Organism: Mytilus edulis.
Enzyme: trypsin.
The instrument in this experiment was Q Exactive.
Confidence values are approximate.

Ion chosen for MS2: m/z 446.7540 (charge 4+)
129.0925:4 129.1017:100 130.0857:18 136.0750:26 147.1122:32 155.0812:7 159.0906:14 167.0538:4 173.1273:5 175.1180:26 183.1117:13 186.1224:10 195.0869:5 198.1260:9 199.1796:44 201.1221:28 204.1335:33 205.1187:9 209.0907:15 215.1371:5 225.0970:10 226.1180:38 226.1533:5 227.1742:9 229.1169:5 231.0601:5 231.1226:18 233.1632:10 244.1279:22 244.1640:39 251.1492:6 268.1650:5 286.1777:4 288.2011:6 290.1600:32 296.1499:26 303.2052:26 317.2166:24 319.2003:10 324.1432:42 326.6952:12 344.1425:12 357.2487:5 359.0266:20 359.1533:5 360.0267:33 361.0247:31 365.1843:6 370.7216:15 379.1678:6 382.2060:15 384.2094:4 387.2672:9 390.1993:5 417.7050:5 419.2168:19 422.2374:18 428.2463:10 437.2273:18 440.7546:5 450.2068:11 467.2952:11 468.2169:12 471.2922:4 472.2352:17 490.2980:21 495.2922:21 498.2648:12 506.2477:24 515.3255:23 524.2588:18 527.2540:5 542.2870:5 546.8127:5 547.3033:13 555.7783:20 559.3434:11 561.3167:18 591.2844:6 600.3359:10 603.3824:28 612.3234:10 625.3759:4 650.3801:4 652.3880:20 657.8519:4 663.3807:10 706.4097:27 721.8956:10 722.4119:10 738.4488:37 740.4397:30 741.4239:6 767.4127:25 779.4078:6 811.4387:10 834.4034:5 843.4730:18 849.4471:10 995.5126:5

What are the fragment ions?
{"y1": 147.1122, "y2": 204.1335, "y3": 317.2166, "y5": 559.3434, "y6": 706.4097, "y7": 843.4730, "y7^2+": 422.2374, "y10^2+": 600.3359, "y11^2+": 657.8519, "y12^2+": 721.8956, "y13^2+": 779.4078, "b2": 227.1742, "y1-H2O": 129.1017, "y1-NH3": 130.0857, "y2-H2O": 186.1224, "y4-H2O": 428.2463, "a2": 199.1796}

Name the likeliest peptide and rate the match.
1) LLDKDIDKHFLELGK, near certain